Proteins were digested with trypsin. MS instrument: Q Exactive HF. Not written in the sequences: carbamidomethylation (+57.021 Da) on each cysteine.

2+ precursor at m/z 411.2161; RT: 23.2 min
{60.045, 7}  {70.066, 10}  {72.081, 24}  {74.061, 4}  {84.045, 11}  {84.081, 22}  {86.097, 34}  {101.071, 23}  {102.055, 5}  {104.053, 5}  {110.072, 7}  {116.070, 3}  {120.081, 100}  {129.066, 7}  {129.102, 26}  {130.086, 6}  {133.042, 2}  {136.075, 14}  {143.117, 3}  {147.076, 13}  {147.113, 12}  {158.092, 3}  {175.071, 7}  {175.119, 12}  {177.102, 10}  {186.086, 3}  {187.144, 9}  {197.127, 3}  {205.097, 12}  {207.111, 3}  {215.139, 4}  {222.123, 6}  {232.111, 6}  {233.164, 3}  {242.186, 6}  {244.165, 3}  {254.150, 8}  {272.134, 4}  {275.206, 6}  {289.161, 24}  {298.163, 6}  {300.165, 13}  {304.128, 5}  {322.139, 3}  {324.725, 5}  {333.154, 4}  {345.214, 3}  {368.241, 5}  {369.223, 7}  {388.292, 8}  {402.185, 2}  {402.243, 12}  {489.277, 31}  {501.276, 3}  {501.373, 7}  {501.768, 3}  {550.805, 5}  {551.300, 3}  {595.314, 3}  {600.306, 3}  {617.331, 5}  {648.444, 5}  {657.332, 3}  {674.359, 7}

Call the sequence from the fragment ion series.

With m/z 411.2161 and charge 2+, the precursor has a neutral mass of 820.418 Da.

The y-ion series, read from the C-terminus, with a start of 19.018 (water plus a proton):
y1 175.119: +156.101 = R
y ion 289.161: +114.042 = perhaps N, or G + G
y ion 402.243: +113.082 = L/I
y ion 489.277: +87.034 = S
y ion 617.331: +128.054 = Q
y ion 674.359: +57.028 = G
The whole peptide (MH+) lies 147.07 above the last y ion, matching F

b ladder, read from the N-terminal end, beginning with a proton (1.007):
b2 205.097: +204.090 = a gap, perhaps F + G
b3 333.154: +128.057 = Q

Combined: FGQSL<114.042>R. These steps give only the mass of each gap. Each L may be isoleucine.

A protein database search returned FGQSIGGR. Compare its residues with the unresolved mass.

The gap of 114.042 is GG, calculated 114.043.
Peptide mass: 820.419 Da (calculated).

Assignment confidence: confident
What each peak is: 175.119 (y1); 289.161 (y3); 402.243 (y4); 489.277 (y5); 617.331 (y6); 674.359 (y7); 205.097 (b2); 333.154 (b3); 158.092 (y1-NH3); 272.134 (y3-NH3); 600.306 (y6-NH3); 300.165 (y6-H2O^2); 657.332 (y7-NH3); 177.102 (a2); 186.086 (internal GQ); 60.045 (immonium S); 84.045 (immonium Q-NH3); 86.097 (immonium L/I); 101.071 (immonium Q); 120.081 (immonium F)